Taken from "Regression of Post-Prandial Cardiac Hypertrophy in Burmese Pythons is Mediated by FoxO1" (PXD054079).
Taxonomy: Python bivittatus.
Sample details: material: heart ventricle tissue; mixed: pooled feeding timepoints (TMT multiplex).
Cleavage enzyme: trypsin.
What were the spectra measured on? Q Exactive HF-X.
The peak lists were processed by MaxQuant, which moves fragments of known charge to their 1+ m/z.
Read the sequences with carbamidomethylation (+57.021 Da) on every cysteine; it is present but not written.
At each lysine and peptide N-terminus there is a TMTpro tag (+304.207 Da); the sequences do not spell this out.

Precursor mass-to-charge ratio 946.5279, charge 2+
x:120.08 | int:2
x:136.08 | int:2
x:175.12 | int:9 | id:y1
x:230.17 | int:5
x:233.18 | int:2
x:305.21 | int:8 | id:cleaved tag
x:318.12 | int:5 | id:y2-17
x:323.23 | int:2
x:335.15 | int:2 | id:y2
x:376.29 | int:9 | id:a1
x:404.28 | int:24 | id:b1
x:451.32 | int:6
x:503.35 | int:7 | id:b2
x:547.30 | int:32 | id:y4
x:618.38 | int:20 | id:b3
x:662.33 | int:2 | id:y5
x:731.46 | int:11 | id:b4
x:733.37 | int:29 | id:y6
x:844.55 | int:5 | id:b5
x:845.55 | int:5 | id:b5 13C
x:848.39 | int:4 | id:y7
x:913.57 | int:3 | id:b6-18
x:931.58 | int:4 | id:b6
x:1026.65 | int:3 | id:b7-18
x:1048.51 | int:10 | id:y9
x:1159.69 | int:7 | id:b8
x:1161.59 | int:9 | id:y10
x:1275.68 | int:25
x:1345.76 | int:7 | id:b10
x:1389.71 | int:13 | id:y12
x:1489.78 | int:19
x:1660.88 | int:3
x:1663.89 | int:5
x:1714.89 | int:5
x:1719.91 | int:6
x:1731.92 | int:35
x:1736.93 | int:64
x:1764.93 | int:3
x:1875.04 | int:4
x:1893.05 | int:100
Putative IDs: {"VVDLLSLDADLVCR": "99%"}
Elemental formula: C76[13C]7H143N19[15N]2O26S
Calculated mass: 1891.0409 Da
Precursor error: +0.2 ppm
Intensity explained: 44%
Bond coverage: 12 of 13
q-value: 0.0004
Source protein: Adenylosuccinate synthetase (LOC103049689, A0A9F2R9U1)
Taxon: Python bivittatus
Measured neutral mass: 1891.041 Da